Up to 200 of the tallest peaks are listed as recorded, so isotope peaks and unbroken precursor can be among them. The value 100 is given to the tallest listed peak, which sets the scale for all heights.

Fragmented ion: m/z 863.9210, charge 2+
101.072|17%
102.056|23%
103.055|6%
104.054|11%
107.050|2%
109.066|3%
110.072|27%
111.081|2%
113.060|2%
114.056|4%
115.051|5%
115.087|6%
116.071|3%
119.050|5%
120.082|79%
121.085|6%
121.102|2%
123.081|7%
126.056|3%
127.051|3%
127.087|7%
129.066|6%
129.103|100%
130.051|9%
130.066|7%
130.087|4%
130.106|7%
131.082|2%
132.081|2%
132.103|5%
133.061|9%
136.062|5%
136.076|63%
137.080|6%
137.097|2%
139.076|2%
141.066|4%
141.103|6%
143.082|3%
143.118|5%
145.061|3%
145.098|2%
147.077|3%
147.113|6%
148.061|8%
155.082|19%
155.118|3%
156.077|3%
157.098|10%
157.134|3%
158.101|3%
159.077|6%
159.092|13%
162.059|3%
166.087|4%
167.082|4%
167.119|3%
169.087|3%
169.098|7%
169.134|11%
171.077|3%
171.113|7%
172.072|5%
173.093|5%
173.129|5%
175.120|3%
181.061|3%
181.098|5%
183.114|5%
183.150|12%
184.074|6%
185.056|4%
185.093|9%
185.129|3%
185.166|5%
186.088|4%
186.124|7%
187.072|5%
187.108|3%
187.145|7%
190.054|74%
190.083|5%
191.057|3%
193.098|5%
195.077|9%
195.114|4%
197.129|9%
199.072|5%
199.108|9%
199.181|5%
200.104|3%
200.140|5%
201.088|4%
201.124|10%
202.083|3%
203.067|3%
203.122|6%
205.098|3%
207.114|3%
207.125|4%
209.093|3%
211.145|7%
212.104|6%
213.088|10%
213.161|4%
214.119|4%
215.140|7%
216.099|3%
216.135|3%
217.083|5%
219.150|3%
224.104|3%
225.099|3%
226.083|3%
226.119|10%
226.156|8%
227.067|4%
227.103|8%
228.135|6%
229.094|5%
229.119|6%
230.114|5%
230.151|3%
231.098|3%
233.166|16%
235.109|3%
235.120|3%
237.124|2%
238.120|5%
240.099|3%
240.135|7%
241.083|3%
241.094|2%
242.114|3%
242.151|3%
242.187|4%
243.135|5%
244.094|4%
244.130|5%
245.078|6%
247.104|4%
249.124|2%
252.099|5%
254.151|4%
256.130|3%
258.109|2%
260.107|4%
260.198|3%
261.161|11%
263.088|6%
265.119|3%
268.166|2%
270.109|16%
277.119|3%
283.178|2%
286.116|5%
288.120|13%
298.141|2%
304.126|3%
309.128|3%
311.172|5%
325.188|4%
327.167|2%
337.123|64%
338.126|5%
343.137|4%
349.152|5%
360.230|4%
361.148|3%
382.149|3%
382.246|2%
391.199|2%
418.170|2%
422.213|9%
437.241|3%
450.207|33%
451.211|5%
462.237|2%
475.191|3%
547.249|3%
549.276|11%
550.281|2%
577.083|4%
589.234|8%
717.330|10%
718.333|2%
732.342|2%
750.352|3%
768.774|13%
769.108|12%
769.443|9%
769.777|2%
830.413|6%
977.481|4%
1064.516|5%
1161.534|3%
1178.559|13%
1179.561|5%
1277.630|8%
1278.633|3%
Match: (+42.01)-M(+15.99)FLVNSFLKGGGGGGGGGG
P(correct): 99%
Alternative assignments: -
Molecular formula: C75H115N21O24S
Theoretical neutral mass: 1725.8145 Da
Intensity explained: 30%
Backbone bonds with an ion: 16 of 18
Order not shown by the fragments: none
Annotated peaks:
104.054  imm. M
115.051  y(2)-H2O
120.082  imm. F
121.085  imm. F isotope
133.061  y(2)
162.059  a(1)
172.072  y(3)-H2O
190.054  b(1)
190.083  y(3)
191.057  b(1) isotope
229.094  y(4)-H2O
247.104  y(4)
304.126  y(5)
309.128  a(2)
337.123  b(2)
338.126  b(2) isotope
349.152  internal NSF
360.230  internal FLV
361.148  y(6)
418.170  y(7)
422.213  a(3)
450.207  b(3)
451.211  b(3) isotope
462.237  internal NSFL
475.191  y(8)
549.276  b(4)
550.281  b(4) isotope
589.234  y(10)
717.330  y(11)
718.333  y(11) isotope
732.342  b(6)-H2O
750.352  b(6)
830.413  y(12)
977.481  y(13)
1064.516  y(14)
1161.534  y(15)-NH3
1178.559  y(15)
1179.561  y(15) isotope
1277.630  y(16)
1278.633  y(16) isotope

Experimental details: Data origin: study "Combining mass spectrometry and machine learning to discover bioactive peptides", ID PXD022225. Biological source: Mus musculus. Conditions of this sample: material: brain; strain: C57BL/KS; genotype: Lepr db/+; health: lean control; time: age 15 weeks. Sample preparation did not include digestion with a protease. For these spectra the fragmentation method was HCD.